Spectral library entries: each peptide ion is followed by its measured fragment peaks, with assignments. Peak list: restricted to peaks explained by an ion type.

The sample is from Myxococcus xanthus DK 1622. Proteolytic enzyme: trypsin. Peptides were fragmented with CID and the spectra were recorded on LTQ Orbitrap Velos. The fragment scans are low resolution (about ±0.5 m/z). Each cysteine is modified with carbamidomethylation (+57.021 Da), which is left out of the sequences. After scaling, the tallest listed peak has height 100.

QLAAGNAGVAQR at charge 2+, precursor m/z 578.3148
175.2 6 <y1>
296.1 6 <b3-NH3>
303.1 5 <y2>
374.2 17 <y3>
473.2 5 <y4>
514.3 8 <y11²⁺>
530.3 28 <y5>
569.3 100 <prec-H2O²⁺>
601.3 8 <y6>
609.2 12 <b7-NH3>
715.3 6 <y7>
765.4 7 <b9-NH3>
772.3 13 <y8>
782.3 10 <b9>
843.4 9 <y9>
914.5 16 <y10>
915.5 6 <y10 isotope>
Estimated confidence: near certain

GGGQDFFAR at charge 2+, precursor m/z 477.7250
175.2 16 <y1>
246.2 41 <y2>
283.1 9 <b4-NH3>
300.1 24 <b4>
392.2 14 <y6²⁺>
393.2 83 <y3>
394.2 14 <y3 isotope>
415.2 26 <b5>
416.2 8 <b5 isotope>
420.8 27 <y7²⁺>
449.3 17 <y8²⁺>
468.9 100 <prec-H2O²⁺>
540.3 56 <y4>
541.5 15 <y4 isotope>
544.3 17 <b6-H2O>
562.2 28 <b6>
563.3 7 <b6 isotope>
655.4 94 <y5>
656.3 33 <y5 isotope>
709.3 17 <b7>
780.3 17 <b8>
Estimated confidence: near certain

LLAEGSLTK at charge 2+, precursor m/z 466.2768
199.1 23 <a2>
227.2 25 <b2>
298.2 5 <b3>
409.3 6 <b4-H2O>
448.3 14 <y4>
505.3 9 <y5>
506.4 3 <y5 isotope>
571.2 3 <b6>
634.3 12 <y6>
684.4 3 <b7>
705.4 100 <y7>
706.4 26 <y7 isotope>
818.5 5 <y8>
Estimated confidence: near certain

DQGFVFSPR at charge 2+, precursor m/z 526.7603
226.0 8 <b2-H2O>
227.0 9 <b2-NH3>
244.0 27 <b2>
272.3 15 <y2>
301.1 18 <b3>
359.2 44 <y3>
448.2 47 <b4>
469.4 23 <y8²⁺>
506.3 84 <y4>
517.5 48 <prec-H2O²⁺>
547.2 29 <b5>
605.3 100 <y5>
694.4 32 <b6>
752.4 18 <y6>
809.4 92 <y7>
Estimated confidence: near certain

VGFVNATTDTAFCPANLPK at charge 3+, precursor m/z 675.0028
244.3 22 <y2>
304.4 5 <b3>
320.4 10 <y6²⁺>
357.4 8 <y3>
400.4 15 <y7²⁺>
403.2 6 <b4>
444.5 9 <b9-H2O²⁺>
473.9 30 <y8²⁺>
503.8 9 <b10²⁺>
509.3 11 <y9²⁺>
517.4 7 <b5>
530.5 25 <b11-H2O²⁺>
539.2 10 <b11²⁺>
613.0 22 <b12²⁺>
622.5 11 <y6-NH3>
623.5 6 <y6-NH3 isotope>
639.4 100 <y6>
640.4 50 <y6 isotope>
799.5 48 <y7>
800.5 17 <y7 isotope>
890.8 91 <b17²⁺>
905.7 7 <b9>
946.6 39 <y8>
947.7 16 <y8 isotope>
1006.6 10 <b10>
1007.8 7 <b10 isotope>
1077.5 38 <b11>
1078.5 27 <b11 isotope>
1224.7 17 <b12>
Estimated confidence: near certain

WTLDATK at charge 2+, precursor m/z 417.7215
147.2 9 <y1>
248.3 18 <y2>
260.2 12 <a2>
288.1 31 <b2>
319.4 12 <y3>
547.3 100 <y5>
648.4 43 <y6>
649.4 13 <y6 isotope>
Estimated confidence: near certain